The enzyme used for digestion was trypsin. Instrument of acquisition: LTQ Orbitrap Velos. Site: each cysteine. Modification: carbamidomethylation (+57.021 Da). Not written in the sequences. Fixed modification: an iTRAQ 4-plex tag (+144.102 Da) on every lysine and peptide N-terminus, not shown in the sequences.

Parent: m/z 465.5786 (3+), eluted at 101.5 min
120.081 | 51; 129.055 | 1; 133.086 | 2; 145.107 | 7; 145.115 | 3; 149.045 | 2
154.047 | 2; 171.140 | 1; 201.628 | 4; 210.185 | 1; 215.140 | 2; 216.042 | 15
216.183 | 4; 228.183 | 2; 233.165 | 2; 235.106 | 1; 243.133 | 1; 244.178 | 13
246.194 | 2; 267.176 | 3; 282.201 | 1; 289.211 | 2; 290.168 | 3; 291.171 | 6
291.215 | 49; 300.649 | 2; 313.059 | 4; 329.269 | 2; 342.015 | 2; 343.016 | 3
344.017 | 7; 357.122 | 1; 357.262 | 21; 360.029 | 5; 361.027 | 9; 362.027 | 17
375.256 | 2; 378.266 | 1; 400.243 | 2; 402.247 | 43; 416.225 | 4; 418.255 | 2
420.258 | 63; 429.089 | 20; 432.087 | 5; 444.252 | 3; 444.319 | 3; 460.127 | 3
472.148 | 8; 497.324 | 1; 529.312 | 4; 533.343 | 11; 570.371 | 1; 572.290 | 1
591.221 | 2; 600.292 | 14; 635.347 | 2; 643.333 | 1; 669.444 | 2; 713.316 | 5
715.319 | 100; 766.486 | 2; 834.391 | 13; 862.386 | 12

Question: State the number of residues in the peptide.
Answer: The peptide has 8 residues.

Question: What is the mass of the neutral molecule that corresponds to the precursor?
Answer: 1393.714 Da, which is the difference m/z − 1.00728 multiplied by 3.

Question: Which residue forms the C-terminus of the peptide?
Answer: Lysine, K.

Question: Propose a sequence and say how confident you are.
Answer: VIY(+79.97)DFIEK 0.99

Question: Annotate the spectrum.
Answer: 291.215: y1 +K | 420.258: y2 +E | 533.343: y3 +I | 267.176: y3^2 | 244.178: b1 +V | 357.262: b2 +I | 600.292: b3 +Y(+79.97) | 715.319: b4 +D | 862.386: b5 +F | 402.247: y2-H2O | 201.628: y2-H2O^2 | 216.183: a1 | 329.269: a2 | 834.391: a5 | 215.140: int IE-CO | 243.133: int IE | 357.122: int IY(+79.97) | 472.148: int IY(+79.97)D | 120.081: immonium F | 216.042: immonium Y(ph)

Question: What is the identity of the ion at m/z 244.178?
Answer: The signal at m/z 244.178 is annotated b1: the first residue (V), charge 1+.

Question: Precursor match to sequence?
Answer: theoretical_mz=465.5785; error=+0.1 ppm.

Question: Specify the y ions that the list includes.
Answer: y1, y2 and y3.